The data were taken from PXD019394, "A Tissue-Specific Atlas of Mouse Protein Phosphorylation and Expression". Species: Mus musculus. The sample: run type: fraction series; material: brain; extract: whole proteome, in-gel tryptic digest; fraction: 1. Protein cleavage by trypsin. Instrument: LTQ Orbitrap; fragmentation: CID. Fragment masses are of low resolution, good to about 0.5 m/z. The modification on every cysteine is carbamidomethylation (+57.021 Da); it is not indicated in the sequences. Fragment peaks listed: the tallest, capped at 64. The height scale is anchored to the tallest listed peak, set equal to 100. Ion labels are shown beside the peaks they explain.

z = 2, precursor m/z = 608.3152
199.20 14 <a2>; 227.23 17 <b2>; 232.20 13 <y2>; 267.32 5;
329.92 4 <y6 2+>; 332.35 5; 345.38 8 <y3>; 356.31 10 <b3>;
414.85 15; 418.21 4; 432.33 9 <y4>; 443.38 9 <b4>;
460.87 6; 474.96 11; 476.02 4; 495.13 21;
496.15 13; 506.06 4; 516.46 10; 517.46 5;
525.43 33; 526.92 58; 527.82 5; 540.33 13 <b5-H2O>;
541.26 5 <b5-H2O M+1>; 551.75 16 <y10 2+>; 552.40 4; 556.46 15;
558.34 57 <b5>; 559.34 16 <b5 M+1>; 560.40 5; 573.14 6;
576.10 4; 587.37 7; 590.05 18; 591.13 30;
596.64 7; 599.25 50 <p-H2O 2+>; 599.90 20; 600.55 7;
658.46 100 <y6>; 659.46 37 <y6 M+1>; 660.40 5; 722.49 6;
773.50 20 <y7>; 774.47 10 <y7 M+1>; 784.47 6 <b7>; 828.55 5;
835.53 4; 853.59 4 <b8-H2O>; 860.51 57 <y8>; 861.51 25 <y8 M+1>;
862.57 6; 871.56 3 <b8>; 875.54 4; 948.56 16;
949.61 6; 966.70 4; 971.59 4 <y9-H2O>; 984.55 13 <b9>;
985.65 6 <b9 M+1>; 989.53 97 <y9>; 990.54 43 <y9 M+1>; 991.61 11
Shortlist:
1. LLESDPESIGR (99%)
PTMs: none; Elemental formula: C51H86N14O20; Monoisotopic mass: 1214.6143 Da; Precursor error: +1.3 ppm; Measured neutral mass: 1214.616 Da